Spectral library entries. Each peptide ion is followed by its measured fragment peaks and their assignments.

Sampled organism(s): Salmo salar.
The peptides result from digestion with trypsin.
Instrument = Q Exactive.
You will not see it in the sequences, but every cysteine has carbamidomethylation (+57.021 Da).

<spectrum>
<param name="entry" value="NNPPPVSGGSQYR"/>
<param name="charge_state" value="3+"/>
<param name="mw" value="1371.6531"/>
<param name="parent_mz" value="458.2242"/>
<MZ>158.092 167.045 169.133 175.119 184.071 195.040 198.105 212.066 229.093 259.621 268.628 288.131 294.181 309.119 321.156 325.156 326.145 338.182 363.238 389.143 391.233 406.170 423.198 449.212 466.238 503.224 515.256 520.251 524.263 553.272 602.294 610.294 619.318 649.303 667.314 736.338 754.346 853.422 933.453 950.474</MZ>
<intensity>7.0 8.7 10.9 19.6 20.7 11.5 23.2 16.6 18.7 5.0 4.8 2.7 6.7 7.1 10.1 5.7 21.4 23.6 16.7 5.9 29.1 44.3 43.5 9.9 17.6 24.7 8.2 26.3 17.9 22.0 7.2 38.9 2.7 6.1 64.7 14.8 100.0 10.4 2.6 16.3</intensity>
<ann>"y(1)-NH3+" "" "" "y(1)+" "" "" "" "b(2)-NH3+" "b(2)+" "" "y(4)-NH3++" "" "int PPV" "b(3)-NH3+" "y(2)-NH3+" "y(6)-H2O++" "b(3)+" "y(2)+" "" "" "int PPPV" "b(4)-NH3+" "b(4)+" "y(3)-NH3+" "y(3)+" "b(5)-NH3+" "y(10)-H2O++" "b(5)+" "y(10)++" "y(4)+" "b(6)-NH3+" "y(5)+" "b(6)+" "y(6)-H2O+" "y(6)+" "y(7)-H2O+" "y(7)+" "y(8)+" "" "y(9)+"</ann>
</spectrum>
Certainty: 99%

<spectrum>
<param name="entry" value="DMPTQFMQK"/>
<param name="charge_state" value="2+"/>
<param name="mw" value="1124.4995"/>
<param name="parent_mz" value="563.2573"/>
<MZ>153.066 171.076 199.108 210.025 219.080 257.160 258.145 275.172 309.155 327.167 377.182 387.166 406.212 440.223 446.241 474.234 518.204 529.279 536.248 553.280 577.281 605.273 622.300 663.328 664.314 681.335 733.332 751.338 764.375 765.368 782.385 792.372 861.426 862.418 879.438</MZ>
<intensity>13.5 100.0 13.7 18.1 70.0 13.3 15.0 13.1 21.0 25.6 11.9 7.4 21.1 26.5 10.0 25.9 2.2 10.2 2.7 31.4 5.6 10.3 5.4 10.8 20.9 27.1 6.2 2.3 2.7 4.8 67.0 13.7 2.6 4.7 52.4</intensity>
<ann>"" "" "int PT" "" "a(2)+" "y(2)-H2O+" "y(2)-NH3+" "y(2)+" "int PTQ-H2O" "int PTQ" "int TQF" "" "y(3)+" "y(7)++" "" "int PTQF" "" "" "" "y(4)+" "" "int PTQFM" "" "" "y(5)-NH3+" "y(5)+" "int PTQFMQ" "" "y(6)-H2O+" "" "y(6)+" "" "y(7)-H2O+" "y(7)-NH3+" "y(7)+"</ann>
</spectrum>
Certainty: 99%

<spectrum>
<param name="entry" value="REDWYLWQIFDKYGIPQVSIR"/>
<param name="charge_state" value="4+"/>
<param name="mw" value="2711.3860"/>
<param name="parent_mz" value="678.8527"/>
<MZ>159.092 170.060 175.119 184.073 187.087 210.025 226.118 260.197 277.118 279.134 298.118 315.144 330.075 341.697 350.211 375.235 401.179 429.143 474.304 544.345 587.257 602.360 657.427 699.414 722.330 728.467 750.318 835.412 842.507 863.402 869.522 912.525 913.431 929.540 950.948 951.451 1032.583 1049.470 1177.538 1553.728</MZ>
<intensity>47.5 10.7 21.3 11.0 12.0 9.2 23.7 8.3 9.2 9.2 9.1 10.8 21.2 8.6 47.1 14.8 14.9 15.3 37.6 19.4 14.0 24.8 14.6 100.0 11.6 16.9 32.5 21.2 18.8 59.6 23.3 12.2 12.4 60.3 9.1 17.3 17.2 13.7 20.8 8.5</intensity>
<ann>"immonium W" "" "y(1)+" "" "" "" "int PQ" "" "" "" "" "int WQ" "" "y(6)-NH3++" "y(6)++" "y(3)+" "b(3)+" "" "y(4)+" "" "b(4)+" "y(5)+" "" "y(6)+" "a(5)+" "" "b(5)+" "a(6)+" "" "b(6)+" "y(8)+" "" "b(13)-H2O++" "" "b(14)++" "b(14)++ isotope" "y(9)+" "b(7)+" "b(8)+" ""</ann>
</spectrum>
Certainty: 99%